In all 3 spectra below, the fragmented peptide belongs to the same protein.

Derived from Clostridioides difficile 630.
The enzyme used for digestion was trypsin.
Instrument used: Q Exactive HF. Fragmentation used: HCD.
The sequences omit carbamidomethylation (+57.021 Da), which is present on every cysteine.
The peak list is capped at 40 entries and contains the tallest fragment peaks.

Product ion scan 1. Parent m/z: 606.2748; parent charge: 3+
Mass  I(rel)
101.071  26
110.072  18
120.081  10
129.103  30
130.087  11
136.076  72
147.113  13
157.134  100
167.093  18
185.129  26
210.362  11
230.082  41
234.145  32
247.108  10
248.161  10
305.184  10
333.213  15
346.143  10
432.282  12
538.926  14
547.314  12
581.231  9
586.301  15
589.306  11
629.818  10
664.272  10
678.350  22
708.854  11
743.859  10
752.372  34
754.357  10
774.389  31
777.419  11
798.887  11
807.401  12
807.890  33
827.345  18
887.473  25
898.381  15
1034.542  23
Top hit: YM(ox)NENKDEVMDVVSK
How sure: very high
Competing matches: none in contention
Interpreted peaks: 129.103 is y1-H2O | 130.087 is y1-NH3 | 136.076 is imm(Y) | 147.113 is y1 | 234.145 is y2 | 247.108 is b2-CH4SO | 333.213 is y3 | 346.143 is VMD internal | 432.282 is y4 | 547.314 is y5 | 678.350 is y6 | 777.419 is y7 | 827.345 is b14-NH3^2+

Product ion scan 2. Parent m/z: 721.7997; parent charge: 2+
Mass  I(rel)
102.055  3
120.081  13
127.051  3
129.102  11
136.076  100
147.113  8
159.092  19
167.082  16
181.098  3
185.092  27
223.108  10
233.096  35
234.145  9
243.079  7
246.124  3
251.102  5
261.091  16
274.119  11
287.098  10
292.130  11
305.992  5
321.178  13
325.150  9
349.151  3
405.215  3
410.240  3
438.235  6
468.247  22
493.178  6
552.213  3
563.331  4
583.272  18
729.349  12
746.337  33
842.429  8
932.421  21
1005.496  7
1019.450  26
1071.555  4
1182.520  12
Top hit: EMYSWYDFSSK
How sure: very high
Competing matches: none in contention
Interpreted peaks: 102.055 is a1 | 120.081 is imm(F) | 129.102 is y1-H2O | 136.076 is imm(Y) | 147.113 is y1 | 159.092 is imm(W) | 223.108 is YS-CO internal | 233.096 is a2 | 234.145 is y2 | 243.079 is b2-H2O | 246.124 is SW-CO internal | 251.102 is YS internal | 261.091 is b2 | 274.119 is SW internal | 321.178 is y3 | 468.247 is y4 | 493.178 is b4-H2O | 552.213 is SWYD internal | 583.272 is y5 | 746.337 is y6 | 932.421 is y7 | 1019.450 is y8 | 1182.520 is y9

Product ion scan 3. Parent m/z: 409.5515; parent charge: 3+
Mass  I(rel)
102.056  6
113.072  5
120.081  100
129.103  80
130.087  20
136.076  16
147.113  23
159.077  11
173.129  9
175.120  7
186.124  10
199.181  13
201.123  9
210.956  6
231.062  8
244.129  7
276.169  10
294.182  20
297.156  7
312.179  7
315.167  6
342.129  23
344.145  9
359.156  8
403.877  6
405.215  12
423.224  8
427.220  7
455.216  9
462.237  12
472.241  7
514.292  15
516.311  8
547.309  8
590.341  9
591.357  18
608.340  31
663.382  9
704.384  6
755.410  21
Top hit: KDDLFGKEFK
How sure: very high
Competing matches: none in contention
Interpreted peaks: 102.056 is imm(E) | 120.081 is imm(F) | 129.103 is y1-H2O | 130.087 is y1-NH3 | 147.113 is y1 | 186.124 is GK internal | 231.062 is DD internal | 244.129 is b2 | 276.169 is y2-H2O | 294.182 is y2 | 297.156 is GKE-H2O internal | 315.167 is GKE internal | 342.129 is b3-NH3 | 344.145 is DDL internal | 359.156 is b3 | 403.877 is precursor-NH3^3+ | 405.215 is y3-H2O | 423.224 is y3 | 455.216 is b4-NH3 | 462.237 is FGKE internal | 472.241 is b4 | 608.340 is y5 | 755.410 is y6

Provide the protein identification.
ABC-type transport system,alkanesulfonates-family extracellular solute-binding protein (ssuA, Q18C04).

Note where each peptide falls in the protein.
KDDLFGKEFK (64-73), YMNENKDEVMDVVSK (259-273), EMYSWYDFSSK (284-294).

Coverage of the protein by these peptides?
36/330 residues (11%).